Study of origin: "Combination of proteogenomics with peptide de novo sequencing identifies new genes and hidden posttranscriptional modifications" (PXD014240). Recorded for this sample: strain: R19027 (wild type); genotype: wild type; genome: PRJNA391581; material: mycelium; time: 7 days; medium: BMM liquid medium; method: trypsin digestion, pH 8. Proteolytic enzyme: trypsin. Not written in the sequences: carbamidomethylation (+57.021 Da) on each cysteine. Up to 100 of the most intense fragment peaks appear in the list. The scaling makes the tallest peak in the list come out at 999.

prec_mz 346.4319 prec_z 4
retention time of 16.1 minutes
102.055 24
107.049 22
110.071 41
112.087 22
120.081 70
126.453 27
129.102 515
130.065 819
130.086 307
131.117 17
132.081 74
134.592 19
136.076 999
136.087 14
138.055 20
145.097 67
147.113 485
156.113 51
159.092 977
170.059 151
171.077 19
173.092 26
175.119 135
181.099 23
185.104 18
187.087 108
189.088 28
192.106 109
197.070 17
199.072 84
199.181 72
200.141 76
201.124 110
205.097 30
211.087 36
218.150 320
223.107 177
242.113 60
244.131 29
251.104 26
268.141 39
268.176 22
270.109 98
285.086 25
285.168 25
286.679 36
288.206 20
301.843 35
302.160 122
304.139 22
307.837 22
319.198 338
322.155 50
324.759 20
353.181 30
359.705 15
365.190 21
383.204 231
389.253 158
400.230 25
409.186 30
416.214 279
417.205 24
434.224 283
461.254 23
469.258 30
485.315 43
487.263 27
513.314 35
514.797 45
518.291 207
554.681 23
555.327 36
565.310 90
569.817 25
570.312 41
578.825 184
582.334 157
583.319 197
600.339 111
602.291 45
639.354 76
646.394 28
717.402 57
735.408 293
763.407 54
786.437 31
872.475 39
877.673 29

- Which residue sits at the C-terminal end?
  K, lysine.

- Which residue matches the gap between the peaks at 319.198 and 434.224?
  The distance between the peaks is 115.026, which fits the residue mass of aspartate (D), 115.027.

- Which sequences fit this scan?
  * KRDLSYWDTAK | 99%

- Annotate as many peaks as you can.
  112.087: immonium R-17
129.102: y1-18
130.086: y1-17
134.592: b2-17^2
136.076: immonium Y
145.097: int. TA-28
147.113: y1
159.092: immonium W
173.092: int. TA
192.106: b3-17^2
200.141: y2-18
201.124: y2-17
218.150: y2
223.107: int. SY-28
251.104: int. SY
268.176: b2-17
319.198: y3
383.204: b3-17
400.230: b3
416.214: y4-18
434.224: y4
513.314: b4
582.334: b5-18
583.319: b5-17
602.291: y5-18
763.407: b6

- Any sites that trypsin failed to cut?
  2 in total, after K1 and R2.

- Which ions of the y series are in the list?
  y1, y2, y3 and y4.

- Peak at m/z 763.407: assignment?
  The ion b6 gives the peak at m/z 763.407; it corresponds to the first 6 residues (KRDLSY), charge 1+.

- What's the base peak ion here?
  m/z 136.076 is labelled immonium Y, which refers to the immonium ion of tyrosine.